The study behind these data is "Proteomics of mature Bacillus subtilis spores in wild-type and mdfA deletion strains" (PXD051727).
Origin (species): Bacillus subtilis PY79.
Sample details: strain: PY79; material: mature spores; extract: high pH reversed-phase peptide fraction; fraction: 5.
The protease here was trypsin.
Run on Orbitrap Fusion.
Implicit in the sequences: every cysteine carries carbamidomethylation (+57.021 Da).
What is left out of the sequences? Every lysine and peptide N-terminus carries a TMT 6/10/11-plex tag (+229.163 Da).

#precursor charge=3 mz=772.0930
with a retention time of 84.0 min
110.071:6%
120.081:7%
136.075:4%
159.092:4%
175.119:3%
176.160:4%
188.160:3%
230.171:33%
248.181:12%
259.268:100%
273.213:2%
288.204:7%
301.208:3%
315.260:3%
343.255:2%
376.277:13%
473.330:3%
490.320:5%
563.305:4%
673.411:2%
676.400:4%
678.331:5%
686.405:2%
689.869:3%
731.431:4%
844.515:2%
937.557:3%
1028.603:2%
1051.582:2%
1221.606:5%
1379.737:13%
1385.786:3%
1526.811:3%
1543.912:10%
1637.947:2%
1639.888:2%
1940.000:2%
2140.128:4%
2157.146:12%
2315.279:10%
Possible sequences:
  AFDN[Deamidated]EKVDFLWNK 0.99
Formula: C100[13C]12H167N20[15N]3O29 | Share of listed intensity explained: 27% | Organism: Bacillus subtilis | Neutral mass: 2313.257 Da
Ions assigned:
110.071:6% "unassigned"
120.081:7% "imm. F"
136.075:4% "unassigned"
159.092:4% "imm. W"
175.119:3% "unassigned"
176.160:4% "unassigned"
188.160:3% "unassigned"
230.171:33% "tag ion"
248.181:12% "unassigned"
259.268:100% "unassigned"
273.213:2% "a1"
288.204:7% "unassigned"
301.208:3% "b1"
315.260:3% "unassigned"
343.255:2% "unassigned"
376.277:13% "y1"
473.330:3% "unassigned"
490.320:5% "y2"
563.305:4% "b3"
673.411:2% "unassigned"
676.400:4% "y3"
678.331:5% "b4"
686.405:2% "unassigned"
689.869:3% "b8++"
731.431:4% "unassigned"
844.515:2% "unassigned"
937.557:3% "unassigned"
1028.603:2% "unassigned"
1051.582:2% "y6"
1221.606:5% "unassigned"
1379.737:13% "unassigned"
1385.786:3% "unassigned"
1526.811:3% "unassigned"
1543.912:10% "unassigned"
1637.947:2% "unassigned"
1639.888:2% "unassigned"
1940.000:2% "unassigned"
2140.128:4% "unassigned"
2157.146:12% "unassigned"
2315.279:10% "unassigned"